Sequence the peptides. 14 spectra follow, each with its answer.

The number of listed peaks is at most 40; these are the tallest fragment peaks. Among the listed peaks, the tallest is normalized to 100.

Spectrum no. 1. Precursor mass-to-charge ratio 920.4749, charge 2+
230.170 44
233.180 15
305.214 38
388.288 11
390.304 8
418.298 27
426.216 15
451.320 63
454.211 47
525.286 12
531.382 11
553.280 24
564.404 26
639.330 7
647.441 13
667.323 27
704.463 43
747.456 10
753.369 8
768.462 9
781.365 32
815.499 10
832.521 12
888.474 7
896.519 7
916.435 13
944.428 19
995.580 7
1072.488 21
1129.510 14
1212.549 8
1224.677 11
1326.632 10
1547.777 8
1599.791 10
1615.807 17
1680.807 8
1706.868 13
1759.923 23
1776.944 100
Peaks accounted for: 451.32 y1 +K[+304.2071], 564.40 y2 +L, 768.46 y4 +GM[+15.9949], 896.52 y5 +Q, 454.21 b1 +[+304.2071]-C[+45.9877], 553.28 b2 +V, 667.32 b3 +N, 781.37 b4 +N, 944.43 b5 +Y, 1072.49 b6 +Q, 1129.51 b7 +G, 647.44 y3-CH4SO, 704.46 y4-CH4SO, 832.52 y5-CH4SO, 995.58 y6-CH4SO, 1212.55 b8-CH4SO, 426.22 a1, 525.29 a2, 639.33 a3, 753.37 a4, 916.44 a5, 888.47 prec-CH4SO++, 305.21 intact tag
Top candidate: [+304.2071]-C[+45.9877]VNNYQGM[+15.9949]LK[+304.2071]
Confidence: 0.90
Alternatives: none

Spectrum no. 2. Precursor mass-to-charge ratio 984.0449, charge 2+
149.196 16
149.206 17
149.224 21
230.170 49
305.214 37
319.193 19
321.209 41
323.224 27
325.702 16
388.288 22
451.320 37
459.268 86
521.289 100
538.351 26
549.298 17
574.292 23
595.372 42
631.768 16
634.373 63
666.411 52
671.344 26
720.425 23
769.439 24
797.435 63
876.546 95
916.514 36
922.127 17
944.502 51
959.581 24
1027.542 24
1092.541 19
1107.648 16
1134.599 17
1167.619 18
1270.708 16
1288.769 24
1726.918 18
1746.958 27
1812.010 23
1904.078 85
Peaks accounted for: 451.32 y1 +K[TMTpro], 538.35 y2 +S, 595.37 y3 +G, 666.41 y4 +A, 876.55 y6 +PL, 521.29 b2 +[TMTpro]-TD, 634.37 b3 +L, 797.44 b4 +Y, 944.50 b5 +F, 959.58 y7-CH4SO, 1027.54 b6-CH4SO, 769.44 a4, 916.51 a5, 305.21 intact tag
Top candidate: [TMTpro]-TDLYFM[Oxidation]PLAGSK[TMTpro]
Confidence: 0.99
Alternatives: none
Molecular formula: C78[13C]14H145N15[15N]4O25S; Backbone bonds with an ion: 9 of 11

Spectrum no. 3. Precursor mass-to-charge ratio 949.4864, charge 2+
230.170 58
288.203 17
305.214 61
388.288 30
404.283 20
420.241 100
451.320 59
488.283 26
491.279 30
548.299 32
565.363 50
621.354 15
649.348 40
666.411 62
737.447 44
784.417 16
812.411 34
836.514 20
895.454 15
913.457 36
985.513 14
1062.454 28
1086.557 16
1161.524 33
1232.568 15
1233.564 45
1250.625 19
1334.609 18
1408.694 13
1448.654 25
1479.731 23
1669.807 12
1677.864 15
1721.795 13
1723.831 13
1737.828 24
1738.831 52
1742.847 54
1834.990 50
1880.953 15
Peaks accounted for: 451.32 y1 +K[+304.2071], 565.36 y2 +N, 666.41 y3 +T, 737.45 y4 +A, 836.51 y5 +V, 985.51 y6 +C[+45.9877], 1086.56 y7 +T, 420.24 b1 +[+304.2071]-D, 491.28 b2 +A, 548.30 b3 +G, 649.35 b4 +T, 812.41 b5 +Y, 913.46 b6 +T, 1062.45 b7 +C[+45.9877], 1161.52 b8 +V, 1232.57 b9 +A, 895.45 b6-H2O, 621.35 a4, 784.42 a5, 305.21 intact tag
Top candidate: [+304.2071]-DAGTYTC[+45.9877]VATNK[+304.2071]
Confidence: 0.90
Alternatives: none

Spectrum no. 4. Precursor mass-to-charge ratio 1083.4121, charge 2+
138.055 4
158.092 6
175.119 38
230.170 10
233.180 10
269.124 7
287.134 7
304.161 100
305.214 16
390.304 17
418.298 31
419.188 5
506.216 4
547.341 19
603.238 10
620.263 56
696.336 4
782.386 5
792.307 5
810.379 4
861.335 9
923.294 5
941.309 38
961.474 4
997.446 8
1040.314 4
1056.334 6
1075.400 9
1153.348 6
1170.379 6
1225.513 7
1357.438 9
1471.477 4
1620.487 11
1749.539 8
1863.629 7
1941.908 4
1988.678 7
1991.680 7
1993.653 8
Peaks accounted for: 175.12 y1 +R, 304.16 y2 +E, 419.19 y3 +D, 506.22 y4 +S, 620.26 y5 +N, 792.31 y7 +GD, 941.31 y8 +C[+45.9877], 1056.33 y9 +D, 1170.38 y10 +N, 418.30 b1 +[+304.2071]-L, 547.34 b2 +E, 696.34 b3 +C[+45.9877], 810.38 b4 +N, 1225.51 b8, 158.09 y1-NH3, 287.13 y2-NH3, 603.24 y5-NH3, 923.29 y8-H2O, 1153.35 y10-NH3, 390.30 a1, 782.39 a4, 305.21 intact tag
Top candidate: [+304.2071]-LEC[+45.9877]NGENDC[+45.9877]GDNSDER
Confidence: 0.90
Alternatives: none

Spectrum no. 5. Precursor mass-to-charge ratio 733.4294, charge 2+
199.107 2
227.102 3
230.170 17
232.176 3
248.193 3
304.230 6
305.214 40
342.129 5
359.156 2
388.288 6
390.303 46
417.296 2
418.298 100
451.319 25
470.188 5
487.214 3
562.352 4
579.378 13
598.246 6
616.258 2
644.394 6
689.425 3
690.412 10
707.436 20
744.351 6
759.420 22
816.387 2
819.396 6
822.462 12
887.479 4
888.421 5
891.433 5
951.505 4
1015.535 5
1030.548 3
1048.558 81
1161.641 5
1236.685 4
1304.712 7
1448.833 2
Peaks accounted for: 451.32 y1 +K[TMTpro], 579.38 y2 +Q, 707.44 y3 +Q, 822.46 y4 +D, 951.51 y5 +E, 1048.56 y6 +P, 418.30 b1 +[TMTpro]-L, 644.39 b3 +PE, 759.42 b4 +D, 887.48 b5 +Q, 1015.54 b6 +Q, 562.35 y2-NH3, 689.43 y3-H2O, 690.41 y3-NH3, 1030.55 y6-H2O, 390.30 a1, 199.11 int PE-CO, 227.10 int PE, 342.13 int PED, 470.19 int PEDQ, 598.25 int PEDQQ, 305.21 intact tag
Top candidate: [TMTpro]-LPEDQQK[TMTpro]
Confidence: 0.99
Alternatives: none
Molecular formula: C52[13C]14H110N12[15N]4O20; Backbone bonds with an ion: 6 of 6

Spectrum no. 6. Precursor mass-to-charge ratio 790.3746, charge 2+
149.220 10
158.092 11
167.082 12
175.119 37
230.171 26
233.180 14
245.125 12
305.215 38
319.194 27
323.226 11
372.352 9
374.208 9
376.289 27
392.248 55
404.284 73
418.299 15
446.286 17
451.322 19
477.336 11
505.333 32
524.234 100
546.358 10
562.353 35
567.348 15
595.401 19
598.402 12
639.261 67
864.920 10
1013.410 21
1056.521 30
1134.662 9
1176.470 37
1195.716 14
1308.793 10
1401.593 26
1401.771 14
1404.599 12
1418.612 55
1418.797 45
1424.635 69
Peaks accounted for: 175.12 y1 +R, 524.23 y4 +LC[+45.9877]S, 639.26 y5 +D, 1013.41 y9, 1176.47 y10 +Y, 404.28 b1 +[+304.2071]-V, 567.35 b2 +Y, 1056.52 b7, 158.09 y1-NH3, 245.13 y2-NH3, 376.29 a1, 305.22 intact tag
Top candidate: [+304.2071]-VYGTTDDLC[+45.9877]SR
Confidence: 0.90
Alternatives: none

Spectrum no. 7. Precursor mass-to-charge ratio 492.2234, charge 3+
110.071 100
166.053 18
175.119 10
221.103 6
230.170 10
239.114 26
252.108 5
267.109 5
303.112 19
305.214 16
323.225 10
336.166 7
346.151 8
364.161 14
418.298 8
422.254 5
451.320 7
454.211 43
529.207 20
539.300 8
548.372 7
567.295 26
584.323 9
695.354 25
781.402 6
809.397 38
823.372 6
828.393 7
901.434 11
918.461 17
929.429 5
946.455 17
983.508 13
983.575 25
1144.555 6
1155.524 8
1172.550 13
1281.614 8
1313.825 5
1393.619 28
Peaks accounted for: 166.05 y1 +M[+15.9949], 303.11 y2 +H, 529.21 y4 +PE, 454.21 b1 +[+304.2071]-C[+45.9877], 567.30 b2 +L, 695.35 b3 +Q, 809.40 b4 +N, 946.46 b5 +H, 1172.55 b7 +PE, 239.11 y2-CH4SO, 929.43 b5-NH3, 1155.52 b7-NH3, 539.30 a2, 781.40 a4, 918.46 a5, 1144.56 a7, 252.11 int NH, 267.11 int EH, 346.15 int HPE-H2O, 364.16 int HPE, 110.07 immonium H, 305.21 intact tag
Top candidate: [+304.2071]-C[+45.9877]LQNHPEHM[+15.9949]
Confidence: 0.90
Alternatives: none

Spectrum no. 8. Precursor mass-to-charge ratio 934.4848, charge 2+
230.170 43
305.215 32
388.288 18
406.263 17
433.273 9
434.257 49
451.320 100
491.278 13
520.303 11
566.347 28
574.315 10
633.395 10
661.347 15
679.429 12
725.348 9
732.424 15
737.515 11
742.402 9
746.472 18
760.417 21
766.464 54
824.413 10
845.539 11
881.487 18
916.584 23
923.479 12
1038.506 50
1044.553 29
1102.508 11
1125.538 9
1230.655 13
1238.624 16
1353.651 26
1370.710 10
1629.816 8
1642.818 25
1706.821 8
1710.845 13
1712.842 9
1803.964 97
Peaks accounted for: 451.32 y1 +K[TMTpro], 566.35 y2 +D, 679.43 y3 +L, 766.46 y4 +S, 881.49 y5 +D, 1044.55 y6 +Y, 1230.66 y8 +SV, 434.26 b1 +[TMTpro]-E, 491.28 b2 +G, 725.35 b4 +M[Oxidation]S, 824.41 b5 +V, 1102.51 b7 +YD, 1370.71 y10-CH4SO, 574.32 b3-CH4SO, 661.35 b4-CH4SO, 760.42 b5-CH4SO, 923.48 b6-CH4SO, 1038.51 b7-CH4SO, 1125.54 b8-CH4SO, 1238.62 b9-CH4SO, 1353.65 b10-CH4SO, 406.26 a1, 305.22 intact tag
Top candidate: [TMTpro]-EGM[Oxidation]SVYDSLDK[TMTpro]
Confidence: 0.99
Alternatives: none
Molecular formula: C68[13C]14H132N14[15N]4O28S; Backbone bonds with an ion: 10 of 10

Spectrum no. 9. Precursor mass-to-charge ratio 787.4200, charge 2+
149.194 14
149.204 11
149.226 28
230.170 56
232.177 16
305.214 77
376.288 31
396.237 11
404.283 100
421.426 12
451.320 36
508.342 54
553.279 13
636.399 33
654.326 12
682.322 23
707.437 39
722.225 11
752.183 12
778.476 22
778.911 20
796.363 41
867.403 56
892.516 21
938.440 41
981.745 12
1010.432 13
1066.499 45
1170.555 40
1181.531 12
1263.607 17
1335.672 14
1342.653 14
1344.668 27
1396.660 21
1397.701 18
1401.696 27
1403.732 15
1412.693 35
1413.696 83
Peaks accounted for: 451.32 y1 +K[+304.2071], 508.34 y2 +G, 636.40 y3 +Q, 707.44 y4 +A, 778.48 y5 +A, 892.52 y6 +N, 1170.56 y8 +C[+45.9877]E, 404.28 b1 +[+304.2071]-V, 553.28 b2 +C[+45.9877], 682.32 b3 +E, 796.36 b4 +N, 867.40 b5 +A, 938.44 b6 +A, 1066.50 b7 +Q, 376.29 a1, 654.33 a3, 778.91 prec-NH3++, 305.21 intact tag
Top candidate: [+304.2071]-VC[+45.9877]ENAAQGK[+304.2071]
Confidence: 0.90
Alternatives: none

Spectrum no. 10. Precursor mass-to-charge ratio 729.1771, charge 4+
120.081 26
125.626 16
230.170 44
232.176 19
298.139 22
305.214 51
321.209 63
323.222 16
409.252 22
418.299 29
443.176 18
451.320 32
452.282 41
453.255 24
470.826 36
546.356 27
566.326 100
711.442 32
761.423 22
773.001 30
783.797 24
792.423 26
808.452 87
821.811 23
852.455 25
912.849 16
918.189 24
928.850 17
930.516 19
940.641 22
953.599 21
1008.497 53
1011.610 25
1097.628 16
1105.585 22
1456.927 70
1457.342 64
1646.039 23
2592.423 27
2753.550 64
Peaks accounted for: 451.32 y1 +K[TMTpro], 940.64 y3 +GK[TMTpro], 470.83 y3++, 773.00 y6++ +GK[TMTpro]D, 1646.04 y7 +T, 953.60 y9++ +FL, 452.28 b1 +[TMTpro]-F, 566.33 b2 +N, 792.42 b4 +PE, 1008.50 b6 +TD, 1457.34 prec++, 443.18 int PETD, 120.08 immonium F, 305.21 intact tag
Top candidate: [TMTpro]-FNPETDFLTGK[TMTpro]DGK[TMTpro]K[TMTpro]
Confidence: 0.99
Alternatives: none
Molecular formula: C108[13C]28H217N23[15N]8O37; Backbone bonds with an ion: 8 of 14

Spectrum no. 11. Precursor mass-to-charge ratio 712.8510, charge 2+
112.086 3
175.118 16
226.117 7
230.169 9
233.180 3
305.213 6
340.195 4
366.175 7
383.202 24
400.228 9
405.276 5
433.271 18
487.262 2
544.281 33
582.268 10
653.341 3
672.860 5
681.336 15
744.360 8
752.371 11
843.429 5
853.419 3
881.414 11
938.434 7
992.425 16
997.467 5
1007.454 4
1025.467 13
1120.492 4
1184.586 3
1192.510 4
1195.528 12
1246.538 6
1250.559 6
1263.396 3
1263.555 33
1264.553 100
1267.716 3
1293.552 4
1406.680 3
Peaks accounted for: 175.12 y1 +R, 400.23 y3 +PQ, 487.26 y4 +S, 544.28 y5 +G, 744.36 y7 +AE, 843.43 y8 +V, 992.43 y9 +C[+45.9877], 433.27 b1 +[+304.2071]-Q, 582.27 b2 +C[+45.9877], 681.34 b3 +V, 752.37 b4 +A, 881.41 b5 +E, 938.43 b6 +G, 1025.47 b7 +S, 383.20 y3-NH3, 1007.45 b7-H2O, 405.28 a1, 653.34 a3, 853.42 a5, 997.47 a7, 226.12 int PQ, 112.09 immonium R-NH3, 305.21 intact tag
Top candidate: [+304.2071]-QC[+45.9877]VAEGSPQR
Confidence: 0.90
Alternatives: none

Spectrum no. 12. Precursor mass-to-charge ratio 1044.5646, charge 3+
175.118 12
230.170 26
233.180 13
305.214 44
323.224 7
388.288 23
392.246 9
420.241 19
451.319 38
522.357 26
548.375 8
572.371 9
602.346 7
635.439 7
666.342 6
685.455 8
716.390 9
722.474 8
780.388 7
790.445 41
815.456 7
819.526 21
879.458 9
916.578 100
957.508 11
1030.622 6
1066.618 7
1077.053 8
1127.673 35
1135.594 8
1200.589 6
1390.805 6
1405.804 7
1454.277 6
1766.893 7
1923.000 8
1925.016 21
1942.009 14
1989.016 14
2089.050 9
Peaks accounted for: 451.32 y1 +K[+304.2071], 522.36 y2 +A, 635.44 y3 +L, 722.47 y4 +S, 819.53 y5 +P, 916.58 y6 +P, 1030.62 y7 +N, 1127.67 y8 +P, 420.24 b1 +[+304.2071]-D, 666.34 b3 +M[+15.9949]V, 780.39 b4 +N, 879.46 b5 +V, 602.35 b3-CH4SO, 716.39 b4-CH4SO, 815.46 b5-CH4SO, 392.25 a1, 305.21 intact tag
Top candidate: [+304.2071]-DM[+15.9949]VNVC[+45.9877]ETNLSK[+304.2071]PNPPSLAK[+304.2071]
Confidence: 0.90
Alternatives: none

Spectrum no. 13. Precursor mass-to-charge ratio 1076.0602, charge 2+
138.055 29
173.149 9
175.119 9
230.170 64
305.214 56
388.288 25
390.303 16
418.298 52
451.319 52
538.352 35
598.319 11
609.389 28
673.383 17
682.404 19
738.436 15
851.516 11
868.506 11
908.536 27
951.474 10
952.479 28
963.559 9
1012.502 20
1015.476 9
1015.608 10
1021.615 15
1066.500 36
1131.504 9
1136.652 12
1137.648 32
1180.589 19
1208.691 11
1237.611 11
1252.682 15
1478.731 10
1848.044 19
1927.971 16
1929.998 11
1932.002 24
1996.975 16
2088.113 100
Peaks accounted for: 451.32 y1 +K[TMTpro], 538.35 y2 +S, 609.39 y3 +A, 738.44 y4 +E, 851.52 y5 +L, 908.54 y6 +G, 1021.62 y7 +L, 1136.65 y8 +D, 1015.48 b5, 673.38 b3-CH4SO, 951.47 b5-CH4SO, 1066.50 b6-CH4SO, 1478.73 b10-CH4SO, 305.21 intact tag
Top candidate: [Acetyl]-M[Oxidation]DK[TMTpro]YDDLGLEASK[TMTpro]
Confidence: 0.99
Alternatives: none
Molecular formula: C81[13C]14H153N17[15N]4O32S; Backbone bonds with an ion: 8 of 12

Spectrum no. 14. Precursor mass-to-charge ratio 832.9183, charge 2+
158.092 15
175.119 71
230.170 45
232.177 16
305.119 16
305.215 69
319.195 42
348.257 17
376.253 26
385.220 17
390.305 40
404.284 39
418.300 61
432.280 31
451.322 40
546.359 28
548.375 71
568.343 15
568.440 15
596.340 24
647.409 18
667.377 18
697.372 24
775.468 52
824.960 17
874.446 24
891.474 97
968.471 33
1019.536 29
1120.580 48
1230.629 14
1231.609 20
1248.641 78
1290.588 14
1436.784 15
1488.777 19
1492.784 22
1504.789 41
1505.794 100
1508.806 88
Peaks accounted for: 451.32 y1 +K[+304.2071], 548.38 y2 +P, 697.37 y3 +C[+45.9877], 376.25 b1 +[+304.2071]-A, 596.34 b3 +GY, 667.38 b4 +A, 968.47 b7 +GED, 348.26 a1, 568.34 a3, 305.22 intact tag
Top candidate: [+304.2071]-AGYAGEDC[+45.9877]PK[+304.2071]
Confidence: 0.90
Alternatives: none

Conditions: The sample under study is from Mus musculus. Peptides were generated by digestion with trypsin. Which instrument? Orbitrap Fusion Lumos.